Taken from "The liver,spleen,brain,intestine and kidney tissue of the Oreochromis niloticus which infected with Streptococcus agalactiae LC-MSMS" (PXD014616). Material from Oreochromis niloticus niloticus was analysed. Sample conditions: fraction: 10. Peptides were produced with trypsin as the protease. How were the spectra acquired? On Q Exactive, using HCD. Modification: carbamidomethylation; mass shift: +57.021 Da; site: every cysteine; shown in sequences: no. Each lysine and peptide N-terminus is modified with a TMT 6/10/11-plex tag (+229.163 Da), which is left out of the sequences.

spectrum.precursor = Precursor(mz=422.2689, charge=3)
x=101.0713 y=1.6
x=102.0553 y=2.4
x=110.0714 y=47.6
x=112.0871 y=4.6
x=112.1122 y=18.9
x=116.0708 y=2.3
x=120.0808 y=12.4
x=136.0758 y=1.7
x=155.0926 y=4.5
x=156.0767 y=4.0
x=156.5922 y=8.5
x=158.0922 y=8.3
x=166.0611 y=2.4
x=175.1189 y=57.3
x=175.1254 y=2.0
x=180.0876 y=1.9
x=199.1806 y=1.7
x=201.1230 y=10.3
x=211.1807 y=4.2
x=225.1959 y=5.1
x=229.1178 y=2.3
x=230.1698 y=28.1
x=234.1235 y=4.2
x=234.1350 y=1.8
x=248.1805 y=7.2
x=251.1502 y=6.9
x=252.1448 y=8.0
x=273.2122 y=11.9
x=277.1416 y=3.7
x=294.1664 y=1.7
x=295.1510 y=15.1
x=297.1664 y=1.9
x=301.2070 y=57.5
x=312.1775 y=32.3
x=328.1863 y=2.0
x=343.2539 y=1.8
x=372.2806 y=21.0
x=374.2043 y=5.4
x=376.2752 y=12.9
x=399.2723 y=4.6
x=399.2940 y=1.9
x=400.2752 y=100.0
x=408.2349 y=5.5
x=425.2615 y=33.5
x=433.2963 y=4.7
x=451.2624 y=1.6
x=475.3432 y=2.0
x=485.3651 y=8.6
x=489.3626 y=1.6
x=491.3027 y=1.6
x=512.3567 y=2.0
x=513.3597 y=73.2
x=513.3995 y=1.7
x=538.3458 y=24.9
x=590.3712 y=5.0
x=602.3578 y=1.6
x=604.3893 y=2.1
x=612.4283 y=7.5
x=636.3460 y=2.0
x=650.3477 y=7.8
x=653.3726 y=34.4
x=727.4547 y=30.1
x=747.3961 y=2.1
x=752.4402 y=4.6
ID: AVLVDLLHR [very strong]
Mass error: -1.4 ppm; Cleavages seen: 8 of 8; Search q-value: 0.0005; Protein match: Purine nucleoside phosphorylase LACC1 (LACC1, I3KGV1); Organism: Oreochromis niloticus; Measured neutral mass: 1263.785 Da; Order not shown by the fragments: none
Fragment ions:
mz,ion
175.1189,y1
312.1775,y2
156.5922,y2 2+
425.2615,y3
538.3458,y4
653.3726,y5
752.4402,y6
301.2070,b1
400.2752,b2
513.3597,b3
612.4283,b4
727.4547,b5
158.0922,y1-NH3
294.1664,y2-H2O
295.1510,y2-NH3
408.2349,y3-NH3
636.3460,y5-NH3
273.2122,a1
372.2806,a2
485.3651,a3
201.1230,int. DL-CO
229.1178,int. DL
251.1502,int. LH
328.1863,int. LVD
110.0714,imm(H)
112.0871,imm(R-NH3)
230.1698,whole tag